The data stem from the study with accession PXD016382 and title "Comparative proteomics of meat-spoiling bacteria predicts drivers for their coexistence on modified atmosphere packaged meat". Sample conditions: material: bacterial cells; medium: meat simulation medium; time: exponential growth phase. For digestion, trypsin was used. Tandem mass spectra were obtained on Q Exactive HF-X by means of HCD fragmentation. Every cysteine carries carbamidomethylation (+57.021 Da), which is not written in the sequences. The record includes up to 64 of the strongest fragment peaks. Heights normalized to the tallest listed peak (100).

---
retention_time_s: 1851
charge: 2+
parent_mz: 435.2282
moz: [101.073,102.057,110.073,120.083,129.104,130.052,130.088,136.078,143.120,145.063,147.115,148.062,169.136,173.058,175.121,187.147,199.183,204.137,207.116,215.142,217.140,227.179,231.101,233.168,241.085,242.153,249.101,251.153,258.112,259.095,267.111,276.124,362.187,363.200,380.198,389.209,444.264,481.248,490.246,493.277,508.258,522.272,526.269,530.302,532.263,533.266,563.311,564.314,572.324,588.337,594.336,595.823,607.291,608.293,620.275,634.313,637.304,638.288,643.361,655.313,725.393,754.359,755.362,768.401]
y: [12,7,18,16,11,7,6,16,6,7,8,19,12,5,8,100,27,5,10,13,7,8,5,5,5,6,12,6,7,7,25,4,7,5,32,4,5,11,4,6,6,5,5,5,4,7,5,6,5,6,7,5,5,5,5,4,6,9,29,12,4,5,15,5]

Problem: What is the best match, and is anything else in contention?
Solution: TLEHIQE
Certainty: 0.99

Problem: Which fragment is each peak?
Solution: 101.07 is immonium Q; 102.06 is immonium E; 110.07 is immonium H; 130.05 is y1-H2O; 148.06 is y1; 187.15 is a2; 215.14 is b2; 258.11 is y2-H2O; 259.10 is y2-NH3; 276.12 is y2; 362.19 is LEH-H2O internal; 380.20 is LEH internal; 389.21 is y3; 481.25 is b4; 508.26 is y4-H2O; 526.27 is y4; 594.34 is b5; 637.30 is y5-H2O; 638.29 is y5-NH3; 655.31 is y5; 768.40 is y6

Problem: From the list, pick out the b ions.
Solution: b2, b4 and b5.